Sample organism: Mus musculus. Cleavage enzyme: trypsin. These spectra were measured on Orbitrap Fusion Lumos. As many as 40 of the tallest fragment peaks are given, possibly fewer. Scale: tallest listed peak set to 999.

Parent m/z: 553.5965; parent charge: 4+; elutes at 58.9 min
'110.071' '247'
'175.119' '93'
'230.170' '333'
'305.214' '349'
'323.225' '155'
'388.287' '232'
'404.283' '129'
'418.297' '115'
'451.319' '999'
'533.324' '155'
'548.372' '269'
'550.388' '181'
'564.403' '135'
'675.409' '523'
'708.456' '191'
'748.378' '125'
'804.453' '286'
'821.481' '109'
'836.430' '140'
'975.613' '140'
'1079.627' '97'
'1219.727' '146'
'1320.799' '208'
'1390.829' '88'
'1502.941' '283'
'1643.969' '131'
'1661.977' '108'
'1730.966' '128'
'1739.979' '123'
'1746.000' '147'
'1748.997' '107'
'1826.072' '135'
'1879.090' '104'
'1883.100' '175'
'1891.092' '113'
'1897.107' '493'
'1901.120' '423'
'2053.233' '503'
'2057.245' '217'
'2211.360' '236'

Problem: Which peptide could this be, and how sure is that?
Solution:
1. [TMTpro]-RVDEK[TMTpro]PGLGTVK[TMTpro] | 0.99

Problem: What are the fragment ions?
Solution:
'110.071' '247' ?
'175.119' '93' ?
'230.170' '333' ?
'305.214' '349' whole tag
'323.225' '155' ?
'388.287' '232' ?
'404.283' '129' ?
'418.297' '115' ?
'451.319' '999' y1
'533.324' '155' ?
'548.372' '269' ?
'550.388' '181' y2
'564.403' '135' ?
'675.409' '523' b3
'708.456' '191' y4
'748.378' '125' ?
'804.453' '286' b4
'821.481' '109' ?
'836.430' '140' ?
'975.613' '140' y7
'1079.627' '97' ?
'1219.727' '146' b5-NH3
'1320.799' '208' ?
'1390.829' '88' b7
'1502.941' '283' ?
'1643.969' '131' b10-H2O
'1661.977' '108' b10
'1730.966' '128' ?
'1739.979' '123' ?
'1746.000' '147' ?
'1748.997' '107' ?
'1826.072' '135' ?
'1879.090' '104' ?
'1883.100' '175' ?
'1891.092' '113' ?
'1897.107' '493' ?
'1901.120' '423' ?
'2053.233' '503' ?
'2057.245' '217' ?
'2211.360' '236' prec

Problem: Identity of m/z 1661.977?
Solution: The peak at m/z 1661.977 comes from b10, that is, the first 10 residues (RVDEKPGLGT), charge 1+.

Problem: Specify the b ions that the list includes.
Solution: b3, b4, b7 and b10.

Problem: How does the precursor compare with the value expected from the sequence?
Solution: Theory gives m/z 553.5965; the error is then 0.0 ppm.

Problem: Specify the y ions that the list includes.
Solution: y1, y2, y4 and y7.